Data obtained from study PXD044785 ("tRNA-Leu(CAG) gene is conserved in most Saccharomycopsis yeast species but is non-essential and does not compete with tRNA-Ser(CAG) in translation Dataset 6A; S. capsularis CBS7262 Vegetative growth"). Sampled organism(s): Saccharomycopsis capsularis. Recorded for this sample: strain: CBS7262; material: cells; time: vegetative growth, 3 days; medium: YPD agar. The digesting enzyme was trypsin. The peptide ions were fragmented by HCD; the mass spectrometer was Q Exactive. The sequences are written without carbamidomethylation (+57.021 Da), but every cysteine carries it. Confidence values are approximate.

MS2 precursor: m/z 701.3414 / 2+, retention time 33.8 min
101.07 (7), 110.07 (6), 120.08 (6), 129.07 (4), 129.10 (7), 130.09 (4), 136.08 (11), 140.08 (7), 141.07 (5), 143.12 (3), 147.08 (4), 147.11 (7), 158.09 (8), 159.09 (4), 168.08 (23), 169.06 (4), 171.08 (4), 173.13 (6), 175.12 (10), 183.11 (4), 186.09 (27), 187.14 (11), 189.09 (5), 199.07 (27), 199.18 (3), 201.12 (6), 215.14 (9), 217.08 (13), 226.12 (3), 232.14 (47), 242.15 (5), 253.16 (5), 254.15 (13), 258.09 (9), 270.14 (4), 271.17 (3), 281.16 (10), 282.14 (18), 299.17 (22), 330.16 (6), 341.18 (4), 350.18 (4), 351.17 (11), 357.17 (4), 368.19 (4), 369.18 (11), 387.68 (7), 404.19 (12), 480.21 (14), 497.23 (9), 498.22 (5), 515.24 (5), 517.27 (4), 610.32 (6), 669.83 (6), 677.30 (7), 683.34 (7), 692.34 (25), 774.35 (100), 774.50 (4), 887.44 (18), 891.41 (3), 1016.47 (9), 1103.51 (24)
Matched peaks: 175.12 (y1) | 232.14 (y2) | 404.19 (y4) | 517.27 (y5) | 677.30 (y6) | 774.35 (y7) | 387.68 (y7++) | 887.44 (y8) | 1016.47 (y9) | 1103.51 (y10) | 186.09 (b2) | 299.17 (b3) | 515.24 (b5) | 168.08 (b2-H2O) | 169.06 (b2-NH3) | 281.16 (b3-H2O) | 282.14 (b3-NH3) | 368.19 (b4-H2O) | 369.18 (b4-NH3) | 497.23 (b5-H2O) | 498.22 (b5-NH3) | 610.32 (b6-H2O) | 101.07 (a1) | 158.09 (a2) | 271.17 (a3) | 692.34 (p-H2O++) | 173.13 (internal-IS-CO) | 183.11 (internal-IS-H2O) | 189.09 (internal-SE-CO) | 199.07 (internal-SE-H2O) | 201.12 (internal-IS) | 217.08 (internal-SE) | 258.09 (internal-PC) | 330.16 (internal-ISE)
Leading candidate: QGISELPCIGDGR, almost certain, 99%
Mods: only the fixed ones; Molecular formula: C57H96N18O21S; Theoretical neutral mass: 1400.6718 Da; Mass error: -2.5 ppm; Bonds covered: 10 of 12; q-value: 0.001; Observed mass: 1400.668 Da; Order taken from the database: Q1-G2, G10-D11